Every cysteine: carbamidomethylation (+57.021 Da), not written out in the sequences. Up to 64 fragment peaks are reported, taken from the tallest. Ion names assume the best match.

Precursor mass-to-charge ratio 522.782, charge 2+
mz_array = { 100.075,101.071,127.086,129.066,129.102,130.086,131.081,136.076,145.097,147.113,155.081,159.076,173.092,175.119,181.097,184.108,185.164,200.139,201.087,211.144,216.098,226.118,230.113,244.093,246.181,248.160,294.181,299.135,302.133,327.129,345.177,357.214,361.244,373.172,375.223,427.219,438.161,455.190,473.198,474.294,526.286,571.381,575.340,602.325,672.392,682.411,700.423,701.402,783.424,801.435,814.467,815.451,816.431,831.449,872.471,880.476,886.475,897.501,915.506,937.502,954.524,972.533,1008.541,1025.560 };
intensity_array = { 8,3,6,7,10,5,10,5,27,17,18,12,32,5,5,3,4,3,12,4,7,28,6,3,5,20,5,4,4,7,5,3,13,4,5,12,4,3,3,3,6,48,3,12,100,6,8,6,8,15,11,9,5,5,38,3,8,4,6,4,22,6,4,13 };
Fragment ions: y1-H2O = 129.10 | y1-NH3 = 130.09 | a2 = 145.10 | y1 = 147.11 | b2-H2O = 155.08 | b2 = 173.09 | internal AE = 201.09 | b3-H2O = 226.12 | y2 = 246.18 | internal TAE = 302.13 | a4 = 345.18 | y3-H2O = 357.21 | b4 = 373.17 | y3 = 375.22 | internal EPTV = 427.22 | y4 = 474.29 | internal PTVEV = 526.29 | y5 = 575.34 | y6 = 672.39 | y7-H2O = 783.42 | y7 = 801.44 | y8 = 872.47
ID: ATAEPTVEVK
Confidence: firm
Formula: C45H77N11O17; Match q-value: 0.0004; Stretches of unproven order: A1-T2

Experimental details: The sample material stems from Nicotiana benthamiana. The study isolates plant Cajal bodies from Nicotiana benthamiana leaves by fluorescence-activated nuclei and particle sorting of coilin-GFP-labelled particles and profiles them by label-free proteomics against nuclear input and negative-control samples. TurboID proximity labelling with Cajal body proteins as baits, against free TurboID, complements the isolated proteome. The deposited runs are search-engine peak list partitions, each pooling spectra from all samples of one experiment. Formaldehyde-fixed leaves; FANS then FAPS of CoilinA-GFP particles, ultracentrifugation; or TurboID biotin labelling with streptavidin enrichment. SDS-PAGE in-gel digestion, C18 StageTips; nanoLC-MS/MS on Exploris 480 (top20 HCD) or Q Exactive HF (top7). For digestion, trypsin was used. Charge deconvolution was applied to those fragments whose charge was readable.